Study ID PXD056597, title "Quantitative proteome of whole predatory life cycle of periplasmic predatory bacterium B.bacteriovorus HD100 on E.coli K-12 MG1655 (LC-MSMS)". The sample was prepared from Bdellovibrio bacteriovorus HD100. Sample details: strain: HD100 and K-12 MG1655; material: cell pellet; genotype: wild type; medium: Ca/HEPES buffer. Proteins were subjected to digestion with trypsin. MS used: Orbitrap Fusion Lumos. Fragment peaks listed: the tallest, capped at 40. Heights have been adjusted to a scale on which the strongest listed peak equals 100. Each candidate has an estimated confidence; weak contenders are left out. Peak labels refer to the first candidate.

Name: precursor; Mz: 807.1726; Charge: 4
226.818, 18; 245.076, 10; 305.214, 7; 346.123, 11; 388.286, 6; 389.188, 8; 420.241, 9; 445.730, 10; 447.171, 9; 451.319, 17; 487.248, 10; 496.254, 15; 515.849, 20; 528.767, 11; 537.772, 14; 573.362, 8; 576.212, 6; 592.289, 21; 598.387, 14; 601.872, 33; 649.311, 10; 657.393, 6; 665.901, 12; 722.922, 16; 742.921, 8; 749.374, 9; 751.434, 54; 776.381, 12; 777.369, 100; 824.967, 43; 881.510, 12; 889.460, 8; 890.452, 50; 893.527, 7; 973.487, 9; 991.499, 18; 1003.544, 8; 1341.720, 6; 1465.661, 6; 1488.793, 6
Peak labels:
mz,ion
245.08,internal ED
305.21,tag ion
346.12,internal TED
447.17,internal TTED
451.32,y1
515.85,y3 2+
573.36,y4 2+
598.39,y2
601.87,y5 2+
657.39,y6-NH3 2+
665.90,y6 2+
722.92,y7 2+
742.92,y8-NH3 2+
751.43,y8 2+
776.38,b5
824.97,y9 2+
881.51,y10 2+
889.46,b6
973.49,b7-NH3
1003.54,y12 2+
Candidate: [TMTpro]-NGDGQITTEDELFGNQGDK[TMTpro]FK[TMTpro] (prob. 99%)
PTMs: a TMTpro tag on the N-terminus, a TMTpro tag on K19 and a TMTpro tag on K21
Intensity explained: 48%
Cleavages seen: 13 of 20
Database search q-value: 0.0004
Taxon: Bdellovibrio bacteriovorus